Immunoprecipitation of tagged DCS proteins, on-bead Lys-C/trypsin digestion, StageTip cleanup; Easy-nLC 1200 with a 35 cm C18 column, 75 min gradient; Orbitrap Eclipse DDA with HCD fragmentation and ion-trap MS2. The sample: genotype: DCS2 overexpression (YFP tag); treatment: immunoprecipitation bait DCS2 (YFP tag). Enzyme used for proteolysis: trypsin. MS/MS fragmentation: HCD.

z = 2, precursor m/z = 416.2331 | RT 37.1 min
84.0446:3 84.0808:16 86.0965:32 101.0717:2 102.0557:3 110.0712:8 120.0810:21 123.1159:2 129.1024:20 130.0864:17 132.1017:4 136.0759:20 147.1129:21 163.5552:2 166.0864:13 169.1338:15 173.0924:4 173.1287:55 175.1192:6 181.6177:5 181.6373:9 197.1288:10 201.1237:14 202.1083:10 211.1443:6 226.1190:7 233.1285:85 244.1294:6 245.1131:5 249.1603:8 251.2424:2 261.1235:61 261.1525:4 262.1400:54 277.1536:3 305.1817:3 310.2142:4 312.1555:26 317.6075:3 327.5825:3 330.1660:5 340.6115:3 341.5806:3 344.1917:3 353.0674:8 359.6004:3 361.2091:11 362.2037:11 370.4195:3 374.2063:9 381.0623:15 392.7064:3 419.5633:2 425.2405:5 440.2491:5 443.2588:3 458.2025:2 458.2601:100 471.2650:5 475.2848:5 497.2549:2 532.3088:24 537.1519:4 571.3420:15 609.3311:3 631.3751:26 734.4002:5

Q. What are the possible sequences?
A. PYIPVDK, very high

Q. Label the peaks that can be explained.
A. 147.1129: y1 | 262.1400: y2 | 361.2091: y3 | 458.2601: y4 | 571.3420: y5 | 734.4002: y6 | 261.1235: b2 | 374.2063: b3 | 471.2650: b4 | 129.1024: y1-H2O | 130.0864: y1-NH3 | 244.1294: y2-H2O | 245.1131: y2-NH3 | 440.2491: y4-H2O | 233.1285: a2 | 169.1338: internal PV-CO | 197.1288: internal PV | 211.1443: internal IP | 249.1603: internal YI-CO | 277.1536: internal YI | 310.2142: internal IPV | 312.1555: internal PVD | 425.2405: internal IPVD | 84.0808: imm(K-NH3) | 86.0965: imm(L/I) | 136.0759: imm(Y)

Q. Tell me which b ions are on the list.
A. b2, b3 and b4.